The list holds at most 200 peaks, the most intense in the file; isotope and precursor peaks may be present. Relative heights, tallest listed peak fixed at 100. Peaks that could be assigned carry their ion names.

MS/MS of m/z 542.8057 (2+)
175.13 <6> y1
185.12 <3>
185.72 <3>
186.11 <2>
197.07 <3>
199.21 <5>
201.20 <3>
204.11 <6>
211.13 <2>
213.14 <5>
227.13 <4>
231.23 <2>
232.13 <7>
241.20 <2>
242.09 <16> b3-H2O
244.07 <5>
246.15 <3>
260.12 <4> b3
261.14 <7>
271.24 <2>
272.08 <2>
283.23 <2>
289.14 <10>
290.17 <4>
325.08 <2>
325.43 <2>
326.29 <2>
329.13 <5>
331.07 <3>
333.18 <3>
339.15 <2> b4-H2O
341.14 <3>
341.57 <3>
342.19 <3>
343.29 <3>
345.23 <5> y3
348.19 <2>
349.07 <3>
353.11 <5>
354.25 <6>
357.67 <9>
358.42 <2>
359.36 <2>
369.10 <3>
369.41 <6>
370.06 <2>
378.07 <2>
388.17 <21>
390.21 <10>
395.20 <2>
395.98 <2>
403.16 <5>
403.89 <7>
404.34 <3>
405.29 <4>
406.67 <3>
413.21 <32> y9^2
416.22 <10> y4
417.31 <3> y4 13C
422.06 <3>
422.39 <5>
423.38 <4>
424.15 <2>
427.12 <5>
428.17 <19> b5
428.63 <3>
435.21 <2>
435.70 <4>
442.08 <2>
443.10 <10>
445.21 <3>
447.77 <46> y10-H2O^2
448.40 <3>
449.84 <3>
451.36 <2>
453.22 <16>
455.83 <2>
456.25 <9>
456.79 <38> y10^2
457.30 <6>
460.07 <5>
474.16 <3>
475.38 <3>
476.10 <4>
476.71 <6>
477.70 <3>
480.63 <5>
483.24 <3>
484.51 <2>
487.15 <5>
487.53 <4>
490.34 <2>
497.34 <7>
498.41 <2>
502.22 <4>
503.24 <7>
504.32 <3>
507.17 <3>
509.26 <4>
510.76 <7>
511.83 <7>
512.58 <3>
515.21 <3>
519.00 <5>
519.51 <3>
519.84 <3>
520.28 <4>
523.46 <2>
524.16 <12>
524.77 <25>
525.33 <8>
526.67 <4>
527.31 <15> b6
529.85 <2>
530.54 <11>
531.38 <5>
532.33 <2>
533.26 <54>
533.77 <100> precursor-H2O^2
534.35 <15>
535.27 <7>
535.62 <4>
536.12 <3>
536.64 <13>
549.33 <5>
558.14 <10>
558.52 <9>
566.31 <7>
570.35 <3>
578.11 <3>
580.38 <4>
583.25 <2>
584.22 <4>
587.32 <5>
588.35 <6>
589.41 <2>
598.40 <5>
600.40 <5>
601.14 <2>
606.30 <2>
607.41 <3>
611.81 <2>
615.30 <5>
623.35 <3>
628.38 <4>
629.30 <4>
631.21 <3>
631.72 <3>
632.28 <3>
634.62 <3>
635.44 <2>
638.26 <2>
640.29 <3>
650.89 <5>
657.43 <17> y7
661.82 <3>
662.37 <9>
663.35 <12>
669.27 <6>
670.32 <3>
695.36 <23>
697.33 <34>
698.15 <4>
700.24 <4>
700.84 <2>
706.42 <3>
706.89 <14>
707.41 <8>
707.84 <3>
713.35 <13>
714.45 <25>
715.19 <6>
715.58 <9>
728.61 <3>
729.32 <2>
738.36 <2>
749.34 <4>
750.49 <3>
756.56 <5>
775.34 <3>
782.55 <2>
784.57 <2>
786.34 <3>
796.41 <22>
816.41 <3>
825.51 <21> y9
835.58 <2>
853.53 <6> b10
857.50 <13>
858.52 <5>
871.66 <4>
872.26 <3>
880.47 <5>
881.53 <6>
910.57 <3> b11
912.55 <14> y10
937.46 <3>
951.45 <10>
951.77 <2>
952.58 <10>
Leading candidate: ATSPAVAAALGR (confidence 0.99)
Elemental formula: C46H81N15O15
Calculated mass: 1083.6037 Da
Mass error: -6.3 ppm
Bonds covered: 8 of 11
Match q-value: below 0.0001
Protein: Uncharacterized protein (AB1Y20_012017, A0AB34IPR1)

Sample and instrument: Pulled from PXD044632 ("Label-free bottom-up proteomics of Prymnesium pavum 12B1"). The sample was obtained from Prymnesium parvum. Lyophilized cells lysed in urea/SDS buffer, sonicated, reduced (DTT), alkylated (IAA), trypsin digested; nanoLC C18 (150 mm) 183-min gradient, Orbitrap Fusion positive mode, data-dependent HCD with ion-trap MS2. The sample: strain: 12B1; material: lyophilized cell pellet; extract: tryptic peptides (urea/SDS lysate). Digestion of the proteins employed trypsin. These are CID spectra acquired on Orbitrap Fusion. Fragment m/z values are accurate only to about 0.5.